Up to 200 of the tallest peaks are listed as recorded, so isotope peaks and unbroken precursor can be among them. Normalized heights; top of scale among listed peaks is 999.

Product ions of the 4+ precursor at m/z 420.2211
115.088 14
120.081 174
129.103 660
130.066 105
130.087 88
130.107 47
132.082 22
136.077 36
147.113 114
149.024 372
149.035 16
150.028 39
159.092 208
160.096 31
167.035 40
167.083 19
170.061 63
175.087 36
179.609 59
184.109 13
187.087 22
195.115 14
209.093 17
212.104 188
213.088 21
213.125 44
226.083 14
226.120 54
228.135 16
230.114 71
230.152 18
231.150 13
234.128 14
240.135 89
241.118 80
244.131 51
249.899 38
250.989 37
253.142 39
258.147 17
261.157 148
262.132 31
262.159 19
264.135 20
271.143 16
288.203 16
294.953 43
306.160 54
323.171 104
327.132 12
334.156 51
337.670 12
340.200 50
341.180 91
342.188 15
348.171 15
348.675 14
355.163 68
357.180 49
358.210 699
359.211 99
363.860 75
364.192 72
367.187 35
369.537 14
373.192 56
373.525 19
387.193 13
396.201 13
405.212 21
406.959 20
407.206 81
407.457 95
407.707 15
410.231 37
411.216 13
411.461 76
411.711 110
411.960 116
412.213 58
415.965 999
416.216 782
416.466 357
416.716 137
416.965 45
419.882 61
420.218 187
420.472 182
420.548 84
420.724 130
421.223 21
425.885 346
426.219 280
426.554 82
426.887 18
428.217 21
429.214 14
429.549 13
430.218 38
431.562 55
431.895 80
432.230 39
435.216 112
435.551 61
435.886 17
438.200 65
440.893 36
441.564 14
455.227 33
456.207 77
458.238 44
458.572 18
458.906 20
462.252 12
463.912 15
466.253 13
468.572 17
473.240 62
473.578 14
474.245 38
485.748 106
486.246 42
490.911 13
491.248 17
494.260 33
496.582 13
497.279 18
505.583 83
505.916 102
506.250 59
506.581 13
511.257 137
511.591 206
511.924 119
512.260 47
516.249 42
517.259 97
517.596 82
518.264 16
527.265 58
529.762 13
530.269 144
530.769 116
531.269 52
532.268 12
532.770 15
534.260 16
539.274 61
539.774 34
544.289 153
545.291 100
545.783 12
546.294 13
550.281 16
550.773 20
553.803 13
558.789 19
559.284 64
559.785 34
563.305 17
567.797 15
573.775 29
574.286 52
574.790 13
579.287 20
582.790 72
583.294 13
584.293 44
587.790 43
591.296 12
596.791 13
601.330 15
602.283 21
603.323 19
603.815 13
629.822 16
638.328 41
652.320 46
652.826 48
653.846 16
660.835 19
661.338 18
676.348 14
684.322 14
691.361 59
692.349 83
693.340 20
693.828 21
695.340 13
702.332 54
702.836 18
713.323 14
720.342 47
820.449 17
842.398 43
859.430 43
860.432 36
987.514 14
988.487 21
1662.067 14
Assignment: KENTKEEKFWPNK, confident, 99%
Modifications: none | Chemical formula: C76H116N20O23 | Calculated mass: 1676.8522 Da | Matched intensity: 59% | Bond coverage: 12 of 12 | Protein match: Serpin B4 (SERPINB4, P48594) | Protein positions: 192-204 | Taxon: Homo sapiens | Precursor neutral mass: 1676.855 Da | Stretches of unproven order: none
Explained peaks:
415.965	precursor-NH3++++
416.216	precursor-NH3++++ M+1
358.210	y3
129.103	y1-H2O
416.466	precursor-NH3++++ M+2
159.092	imm W
511.591	b12+++ M+1
212.104	internal PN
120.081	imm F
544.289	y4
261.157	y2
530.269	y8-H2O++
416.716	precursor-NH3++++ M+3
511.257	b12+++
511.924	b12+++ M+2
530.769	y8-H2O++ M+1
147.113	y1
485.748	b8-NH3++
545.291	y4 M+1
359.211	y3 M+1
517.259	y12+++
341.180	y3-NH3
240.135	b2-H2O
130.087	y1-NH3
517.596	y12+++ M+1
241.118	b2-NH3
456.207	b4-NH3
355.163	b3-NH3
559.284	b9-NH3++
473.240	b4
539.274	y8++
691.361	y5
179.609	y3++
527.265	y4-NH3
306.160	internal FW-CO
531.269	y8-H2O++ M+2
334.156	internal FW
244.131	b6+++
340.200	y3-H2O
357.180	b6-NH3++
652.826	b10-NH3++ M+1
512.260	b12+++ M+3
130.107	y1-H2O M+1
652.320	b10-NH3++
859.430	b7
842.398	b7-NH3
486.246	b8-NH3++ M+1
474.245	b4 M+1
430.218	b7++
410.231	y6++
860.432	b7 M+1
440.893	b10+++
539.774	y8++ M+1
559.785	b9-NH3++ M+1
455.227	b4-H2O
494.260	b8++
160.096	imm W M+1
405.212	internal EKF
264.135	y4-NH3++
660.835	b10++
558.789	b9-H2O++
603.323	y9++
262.159	y2 M+1
661.338	b10++ M+1
230.152	a2
258.147	b2
534.260	internal EEKF
653.846	y10++
342.188	y3-NH3 M+1
567.797	b9++
601.330	b5
987.514	b8
546.294	y4 M+2
184.109	internal PN-CO
337.670	y5-NH3++
462.252	internal KFW
591.296	internal EKFW

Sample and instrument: Species: Homo sapiens. Proteolytic enzyme: trypsin. Precursor fragmentation: HCD.